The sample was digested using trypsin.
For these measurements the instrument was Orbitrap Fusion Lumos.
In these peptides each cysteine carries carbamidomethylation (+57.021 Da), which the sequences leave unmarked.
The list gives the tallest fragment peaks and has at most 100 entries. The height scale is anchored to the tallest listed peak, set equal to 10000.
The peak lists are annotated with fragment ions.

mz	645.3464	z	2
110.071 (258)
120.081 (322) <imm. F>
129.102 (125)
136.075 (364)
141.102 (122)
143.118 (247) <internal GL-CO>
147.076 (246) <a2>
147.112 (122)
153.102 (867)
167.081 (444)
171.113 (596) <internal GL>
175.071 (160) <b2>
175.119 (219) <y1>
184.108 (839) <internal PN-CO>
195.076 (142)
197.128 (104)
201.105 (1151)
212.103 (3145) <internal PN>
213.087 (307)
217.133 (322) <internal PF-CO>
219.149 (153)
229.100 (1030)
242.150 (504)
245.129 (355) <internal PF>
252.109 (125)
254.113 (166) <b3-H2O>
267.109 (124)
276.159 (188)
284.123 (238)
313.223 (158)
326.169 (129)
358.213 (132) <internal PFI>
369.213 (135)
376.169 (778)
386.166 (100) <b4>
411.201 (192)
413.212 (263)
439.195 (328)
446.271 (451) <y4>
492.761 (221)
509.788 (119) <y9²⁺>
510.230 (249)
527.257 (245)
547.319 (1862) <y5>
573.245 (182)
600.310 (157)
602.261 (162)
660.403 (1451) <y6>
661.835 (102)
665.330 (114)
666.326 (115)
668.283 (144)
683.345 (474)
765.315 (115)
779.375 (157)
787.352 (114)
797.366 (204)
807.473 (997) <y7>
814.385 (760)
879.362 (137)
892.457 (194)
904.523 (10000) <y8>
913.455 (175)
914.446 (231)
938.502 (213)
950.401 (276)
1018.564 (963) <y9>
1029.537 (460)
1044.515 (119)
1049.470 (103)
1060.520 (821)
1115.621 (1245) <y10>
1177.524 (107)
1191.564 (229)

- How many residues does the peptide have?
  It contains 12 residues.

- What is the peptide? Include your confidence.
  SSPNPFITGLTR
Confidence: firm, 99%

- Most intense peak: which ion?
  That's y8 at m/z 904.523, in other words the last 8 residues (PFITGLTR), charge 1+.

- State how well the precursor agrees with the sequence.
  The calculated m/z equals 645.3461; accordingly, the error equals +0.5 ppm.

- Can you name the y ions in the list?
  y1, y4, y5, y6, y7, y8, y9 and y10.

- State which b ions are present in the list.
  b2 and b4.